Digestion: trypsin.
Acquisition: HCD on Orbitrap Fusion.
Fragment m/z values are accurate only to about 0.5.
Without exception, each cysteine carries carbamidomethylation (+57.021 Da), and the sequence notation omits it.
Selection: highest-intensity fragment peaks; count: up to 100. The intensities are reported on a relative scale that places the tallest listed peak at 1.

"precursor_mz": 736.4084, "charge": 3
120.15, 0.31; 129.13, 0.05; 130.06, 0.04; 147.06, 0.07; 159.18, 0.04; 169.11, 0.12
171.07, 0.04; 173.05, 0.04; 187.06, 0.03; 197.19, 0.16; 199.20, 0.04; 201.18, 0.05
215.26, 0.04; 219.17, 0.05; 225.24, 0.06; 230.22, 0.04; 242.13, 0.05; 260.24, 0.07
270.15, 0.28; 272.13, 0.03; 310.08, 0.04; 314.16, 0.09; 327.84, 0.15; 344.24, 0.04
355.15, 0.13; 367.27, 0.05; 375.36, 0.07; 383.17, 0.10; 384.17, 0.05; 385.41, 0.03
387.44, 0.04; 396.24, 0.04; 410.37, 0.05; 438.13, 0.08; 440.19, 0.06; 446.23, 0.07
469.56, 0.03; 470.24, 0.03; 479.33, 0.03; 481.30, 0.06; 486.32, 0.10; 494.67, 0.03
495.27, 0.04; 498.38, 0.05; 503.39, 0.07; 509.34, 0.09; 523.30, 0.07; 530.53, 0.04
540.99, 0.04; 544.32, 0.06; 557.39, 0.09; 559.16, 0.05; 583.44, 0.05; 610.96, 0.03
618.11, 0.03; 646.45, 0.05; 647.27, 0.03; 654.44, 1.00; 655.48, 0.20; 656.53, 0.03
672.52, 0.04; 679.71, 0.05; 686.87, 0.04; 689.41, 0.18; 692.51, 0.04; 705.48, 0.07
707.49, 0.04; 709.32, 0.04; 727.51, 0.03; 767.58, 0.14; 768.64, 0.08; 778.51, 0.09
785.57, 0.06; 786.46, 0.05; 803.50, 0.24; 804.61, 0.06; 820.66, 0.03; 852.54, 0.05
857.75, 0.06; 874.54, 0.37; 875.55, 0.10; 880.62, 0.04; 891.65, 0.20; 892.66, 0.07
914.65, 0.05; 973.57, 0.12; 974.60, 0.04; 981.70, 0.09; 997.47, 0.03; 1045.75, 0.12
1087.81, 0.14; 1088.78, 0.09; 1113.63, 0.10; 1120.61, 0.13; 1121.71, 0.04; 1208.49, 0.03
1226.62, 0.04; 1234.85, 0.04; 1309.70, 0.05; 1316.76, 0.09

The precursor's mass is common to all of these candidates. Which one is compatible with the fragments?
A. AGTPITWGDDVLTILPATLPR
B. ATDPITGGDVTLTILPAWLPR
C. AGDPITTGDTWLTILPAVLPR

Best fit: A

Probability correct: 0.99
Peak annotations: 486.32 y4, 557.39 y5, 654.44 y6, 327.84 y6++, 767.58 y7, 880.62 y8, 981.70 y9, 129.13 b2, 230.22 b3, 727.51 b7, 1113.63 b11, 1226.62 b12, 367.27 y3-H2O, 523.30 b6-H2O, 1309.70 b13-H2O, 159.18 Imm-W, 655.48 y6 isotope, 768.64 y7 isotope